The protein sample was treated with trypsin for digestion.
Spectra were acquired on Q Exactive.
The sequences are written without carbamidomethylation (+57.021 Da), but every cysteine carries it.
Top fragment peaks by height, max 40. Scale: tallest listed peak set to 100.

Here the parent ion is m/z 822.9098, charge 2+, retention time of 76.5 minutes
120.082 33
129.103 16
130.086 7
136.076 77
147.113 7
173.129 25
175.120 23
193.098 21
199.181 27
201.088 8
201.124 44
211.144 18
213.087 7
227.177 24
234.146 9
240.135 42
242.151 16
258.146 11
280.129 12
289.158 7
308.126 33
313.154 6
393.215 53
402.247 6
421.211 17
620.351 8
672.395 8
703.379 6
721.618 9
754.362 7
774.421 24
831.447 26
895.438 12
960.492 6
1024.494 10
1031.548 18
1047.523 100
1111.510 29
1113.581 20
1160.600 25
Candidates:
- ISGYISEGAM[Oxidation]AFLNR (confidence 0.99)
Molecular formula: C72H113N19O23S
Calculated mass: 1643.7977 Da
Precursor mass error: +4.4 ppm
Matched intensity: 65%
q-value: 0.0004
Source protein: Putative K(+)-stimulated pyrophosphate-energized sodium pump (hppA, A0AA87NN75)
Residues the ladder does not order: I1-S2, G8-M10, A11-F12
Marked peaks:
120.082 33 immonium F
129.103 16 unassigned
130.086 7 unassigned
136.076 77 immonium Y
147.113 7 unassigned
173.129 25 a2
175.120 23 y1
193.098 21 unassigned
199.181 27 unassigned
201.088 8 unassigned
201.124 44 b2
211.144 18 unassigned
213.087 7 unassigned
227.177 24 unassigned
234.146 9 unassigned
240.135 42 b3-H2O
242.151 16 unassigned
258.146 11 b3
280.129 12 unassigned
289.158 7 y2
308.126 33 internal-SGY
313.154 6 unassigned
393.215 53 a4
402.247 6 y3
421.211 17 b4
620.351 8 y5
672.395 8 unassigned
703.379 6 unassigned
721.618 9 unassigned
754.362 7 unassigned
774.421 24 unassigned
831.447 26 y8-CH4SO
895.438 12 y8
960.492 6 y9-CH4SO
1024.494 10 y9
1031.548 18 unassigned
1047.523 100 y10-CH4SO
1111.510 29 y10
1113.581 20 unassigned
1160.600 25 unassigned